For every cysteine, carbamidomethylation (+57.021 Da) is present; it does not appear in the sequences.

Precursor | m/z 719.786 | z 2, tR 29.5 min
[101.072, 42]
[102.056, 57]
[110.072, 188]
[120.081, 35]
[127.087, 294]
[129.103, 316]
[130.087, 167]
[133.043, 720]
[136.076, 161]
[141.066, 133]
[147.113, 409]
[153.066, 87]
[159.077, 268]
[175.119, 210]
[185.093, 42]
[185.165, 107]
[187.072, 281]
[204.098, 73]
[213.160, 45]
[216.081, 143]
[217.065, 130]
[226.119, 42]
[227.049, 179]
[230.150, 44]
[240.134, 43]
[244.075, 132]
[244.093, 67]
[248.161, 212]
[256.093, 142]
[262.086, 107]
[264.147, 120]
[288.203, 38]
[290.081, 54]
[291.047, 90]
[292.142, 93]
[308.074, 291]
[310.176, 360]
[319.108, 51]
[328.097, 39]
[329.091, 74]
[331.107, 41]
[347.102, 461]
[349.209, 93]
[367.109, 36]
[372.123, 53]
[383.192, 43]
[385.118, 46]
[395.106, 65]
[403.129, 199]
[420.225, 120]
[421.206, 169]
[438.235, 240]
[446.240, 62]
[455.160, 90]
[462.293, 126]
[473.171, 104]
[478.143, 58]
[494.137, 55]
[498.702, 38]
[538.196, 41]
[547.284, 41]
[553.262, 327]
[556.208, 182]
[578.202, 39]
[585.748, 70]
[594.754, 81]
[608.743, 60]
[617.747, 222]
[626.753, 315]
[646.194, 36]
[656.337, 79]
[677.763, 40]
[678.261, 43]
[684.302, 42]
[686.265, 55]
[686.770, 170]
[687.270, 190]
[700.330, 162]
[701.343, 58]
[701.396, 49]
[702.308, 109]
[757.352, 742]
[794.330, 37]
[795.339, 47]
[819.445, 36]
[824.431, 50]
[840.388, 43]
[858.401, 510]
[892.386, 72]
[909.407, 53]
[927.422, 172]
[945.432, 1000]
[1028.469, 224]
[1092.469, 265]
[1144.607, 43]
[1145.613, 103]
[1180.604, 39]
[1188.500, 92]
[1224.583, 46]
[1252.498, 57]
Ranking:
* GECM(+15.99)STGFDQYK (almost certain, 99%)
Mods: oxidation on M4; Molecular formula: C59H87N15O23S2; Matched intensity: 62%; Backbone bonds with an ion: 10 of 11; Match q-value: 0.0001; Species: Mus musculus
Interpreted peaks: y8 at 945.43, y6 at 757.35, Imm-C(cam) at 133.04, y7 at 858.40, b3 at 347.10, y1 at 147.11, y2 at 310.18, y4 at 553.26, y1-H2O at 129.10, y10^2+ at 626.75, internal CM(+15.99) at 308.07, b2 at 187.07, a2 at 159.08, y9 at 1092.47, y3 at 438.24, y9-CH4SO at 1028.47, y10-H2O^2+ at 617.75, y8-H2O at 927.42, y3-NH3 at 421.21, y1-NH3 at 130.09, y5 at 700.33, Imm-Y at 136.08, y3-H2O at 420.23, internal EC-CO at 262.09, y10-CH4SO at 1188.50, y10-CH4SO^2+ at 594.75, b3-H2O at 329.09, internal DQ at 244.09, internal CM(+15.99)S at 395.11, Imm-E at 102.06, y10 at 1252.50, b4 at 494.14, internal EC at 290.08, a3 at 319.11, y7-H2O at 840.39, Imm-Q at 101.07, Imm-F at 120.08

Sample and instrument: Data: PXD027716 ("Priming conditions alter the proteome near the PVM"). Taxon: Mus musculus. Recorded for this sample: strain: T. gondii ME49 expressing GFP and luciferase; material: bone marrow-derived dendritic cells; treatment: Toxoplasma gondii infection; time: 2 h post-infection. The peptides come from proteins digested with trypsin. Spectra from Q Exactive HF, fragmentation method HCD.